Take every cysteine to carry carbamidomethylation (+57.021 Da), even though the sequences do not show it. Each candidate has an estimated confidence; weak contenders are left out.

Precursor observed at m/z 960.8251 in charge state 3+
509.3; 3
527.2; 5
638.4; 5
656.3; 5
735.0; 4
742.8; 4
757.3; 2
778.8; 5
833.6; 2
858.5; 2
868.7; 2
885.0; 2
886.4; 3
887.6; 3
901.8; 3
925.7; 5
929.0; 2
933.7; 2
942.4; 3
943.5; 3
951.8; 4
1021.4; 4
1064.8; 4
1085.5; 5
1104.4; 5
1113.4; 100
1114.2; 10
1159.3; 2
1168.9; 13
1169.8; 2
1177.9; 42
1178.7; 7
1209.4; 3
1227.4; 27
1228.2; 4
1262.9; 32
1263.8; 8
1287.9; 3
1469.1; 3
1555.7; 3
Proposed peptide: GEGIAVEPSSGEIVSPAEGEVIQIFHTK [90%]
Formula: C127H202N32O44; Intensity explained: 67%; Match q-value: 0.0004; Protein: Phosphotransferase enzyme IIA component PtsA (ptsA, P50829); Protein positions: 45-72; Protein's organism: Bacillus subtilis; Specificity: one end was not made by the enzyme; Order taken from the database: G1-I4, P8-V14, S15-V21, I22-K28
Ions assigned: 1113.4 = b_12 or y_21++; 1177.9 = y_22++; 1262.9 = y_24++; 1227.4 = y_23++; 1168.9 = y_22-H2O++ or y_22-NH3++; 527.2 = b_6; 656.3 = b_7; 509.3 = b_6-H2O; 886.4 = y_7; 1555.7 = y_14

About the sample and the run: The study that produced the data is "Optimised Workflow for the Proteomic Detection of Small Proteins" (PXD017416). The sample was sourced from Bacillus subtilis subsp. subtilis str. 168. Experimental condition: strain: 168 trp+; material: cells (intracellular proteins); extract: Lys-C digest; method: LTQ Orbitrap Elite, CID. These are CID spectra. Expect fragment mass errors of up to 0.5 m/z.